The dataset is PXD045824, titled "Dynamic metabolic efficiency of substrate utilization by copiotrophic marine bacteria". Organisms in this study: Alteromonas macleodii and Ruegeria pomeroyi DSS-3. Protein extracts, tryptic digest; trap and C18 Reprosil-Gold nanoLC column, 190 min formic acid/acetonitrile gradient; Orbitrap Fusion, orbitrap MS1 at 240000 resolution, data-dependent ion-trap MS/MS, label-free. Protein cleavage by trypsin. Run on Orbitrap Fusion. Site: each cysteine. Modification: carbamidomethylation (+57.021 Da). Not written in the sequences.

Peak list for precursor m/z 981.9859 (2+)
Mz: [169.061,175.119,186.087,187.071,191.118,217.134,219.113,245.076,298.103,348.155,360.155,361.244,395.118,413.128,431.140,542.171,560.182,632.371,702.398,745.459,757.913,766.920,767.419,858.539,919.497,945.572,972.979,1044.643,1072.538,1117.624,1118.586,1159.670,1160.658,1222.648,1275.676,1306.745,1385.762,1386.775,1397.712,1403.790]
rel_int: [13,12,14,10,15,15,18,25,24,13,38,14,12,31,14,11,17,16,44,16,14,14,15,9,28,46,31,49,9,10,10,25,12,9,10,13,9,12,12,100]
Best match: EGEDEPFDVSIIRDTIK (prob. 0.99)
Modified residues: none | Chemical formula: C85H135N21O32 | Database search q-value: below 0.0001 | Stretches of unproven order: E1-G2, E3-D4, R13-D14, T15-K17
Matched peaks:
169.061  b2-H2O
187.071  b2
245.076  internal-ED
298.103  b3-H2O
360.155  internal-PFD
361.244  y3
413.128  b4-H2O
431.140  b4
542.171  b5-H2O
560.182  b5
632.371  y5
702.398  y12^2
745.459  y6
757.913  y13-H2O^2
766.920  y13^2
767.419  y13^2 M+1
858.539  y7
945.572  y8
972.979  precursor-H2O^2
1044.643  y9
1159.670  y10
1306.745  y11
1403.790  y12